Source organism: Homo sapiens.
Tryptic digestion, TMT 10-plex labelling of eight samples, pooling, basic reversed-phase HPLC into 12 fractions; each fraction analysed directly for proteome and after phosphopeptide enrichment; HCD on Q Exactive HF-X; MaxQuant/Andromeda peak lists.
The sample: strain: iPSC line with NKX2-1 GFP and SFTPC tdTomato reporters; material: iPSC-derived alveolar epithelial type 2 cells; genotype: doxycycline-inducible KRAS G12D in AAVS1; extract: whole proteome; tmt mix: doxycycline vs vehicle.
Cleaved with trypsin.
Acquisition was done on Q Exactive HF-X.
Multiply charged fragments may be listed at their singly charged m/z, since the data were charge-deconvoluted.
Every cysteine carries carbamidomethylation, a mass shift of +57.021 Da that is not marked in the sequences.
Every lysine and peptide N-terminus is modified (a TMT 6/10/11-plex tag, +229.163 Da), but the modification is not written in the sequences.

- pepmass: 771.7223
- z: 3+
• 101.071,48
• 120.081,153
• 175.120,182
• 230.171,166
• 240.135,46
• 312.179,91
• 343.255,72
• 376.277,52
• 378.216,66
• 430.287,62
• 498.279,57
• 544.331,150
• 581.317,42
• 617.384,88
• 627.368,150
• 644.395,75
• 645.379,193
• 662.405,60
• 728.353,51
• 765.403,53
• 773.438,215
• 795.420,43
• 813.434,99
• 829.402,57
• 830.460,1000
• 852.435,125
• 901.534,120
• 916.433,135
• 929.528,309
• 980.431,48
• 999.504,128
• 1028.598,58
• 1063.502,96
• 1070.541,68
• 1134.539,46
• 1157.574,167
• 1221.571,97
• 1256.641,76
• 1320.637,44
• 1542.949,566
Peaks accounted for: 101.071 -> imm. Q; 120.081 -> imm. F; 175.120 -> y1; 230.171 -> cleaved tag; 312.179 -> y2; 343.255 -> b1; 430.287 -> b2; 498.279 -> y4; 544.331 -> b3; 581.317 -> y5-CH4SO; 617.384 -> a4; 627.368 -> b4-H2O; 645.379 -> b4; 728.353 -> y6-CH4SO; 773.438 -> b5; 813.434 -> b6-NH3; 829.402 -> y7-CH4SO; 830.460 -> b6; 901.534 -> a7; 916.433 -> y8-CH4SO; 929.528 -> b7; 980.431 -> y8; 1028.598 -> b8; 1063.502 -> y9-CH4SO; 1134.539 -> y10-CH4SO; 1221.571 -> y11-CH4SO; 1320.637 -> y12-CH4SO
Leading candidate: LSNTQGVVSAFSTM[+15.9949]M[+15.9949]SVHR [99%]
Elemental formula: C94[13C]4H162N27[15N]O32S2; Calculated monoisotopic mass: 2312.1456 Da; Intensity explained: 72%; From protein: ATP synthase peripheral stalk subunit OSCP, mitochondrial (ATP5PO, P48047); Position in protein: 118-136